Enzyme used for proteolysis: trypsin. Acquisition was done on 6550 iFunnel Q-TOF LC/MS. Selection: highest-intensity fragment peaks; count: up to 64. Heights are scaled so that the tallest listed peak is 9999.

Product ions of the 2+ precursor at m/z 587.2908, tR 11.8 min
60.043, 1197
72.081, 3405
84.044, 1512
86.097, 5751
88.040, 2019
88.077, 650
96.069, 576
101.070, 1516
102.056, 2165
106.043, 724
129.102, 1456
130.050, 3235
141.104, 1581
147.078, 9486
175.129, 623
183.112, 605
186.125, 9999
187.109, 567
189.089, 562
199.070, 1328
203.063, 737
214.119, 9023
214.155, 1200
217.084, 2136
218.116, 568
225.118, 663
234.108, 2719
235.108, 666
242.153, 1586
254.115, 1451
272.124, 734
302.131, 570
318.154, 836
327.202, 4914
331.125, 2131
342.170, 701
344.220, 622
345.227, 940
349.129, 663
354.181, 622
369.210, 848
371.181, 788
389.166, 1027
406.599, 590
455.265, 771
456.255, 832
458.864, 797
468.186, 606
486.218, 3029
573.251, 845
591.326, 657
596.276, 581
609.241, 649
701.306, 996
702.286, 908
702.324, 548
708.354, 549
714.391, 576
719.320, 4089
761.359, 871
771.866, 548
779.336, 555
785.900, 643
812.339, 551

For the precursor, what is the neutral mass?
(m/z − 1.00728) × 2 = 1172.567 Da.

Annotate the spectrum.
y1 = 147.078, y2 = 234.108, y3 = 349.129, y7 = 719.320, b2 = 214.119, b3 = 327.202, b4 = 455.265, y1-NH3 = 130.050, y2-NH3 = 217.084, y3-H2O = 331.125, y7-H2O = 701.306, y7-NH3 = 702.286, b7-H2O = 708.354, a2 = 186.125, SV internal = 187.109, PSS-H2O internal = 254.115, PSS internal = 272.124, SSVD internal = 389.166, PSSVD internal = 486.218, PSSVDS internal = 573.251, immonium S = 60.043, immonium V = 72.081, immonium Q-NH3 = 84.044, immonium L/I = 86.097, immonium D = 88.040, immonium Q = 101.070

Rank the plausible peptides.
NVLQPSSVDSQ
Assignment confidence: 0.99
Other contenders: none in contention

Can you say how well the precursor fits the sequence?
The error is -0.2 ppm, given a calculated m/z of 587.2909.

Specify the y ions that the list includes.
y1, y2, y3 and y7.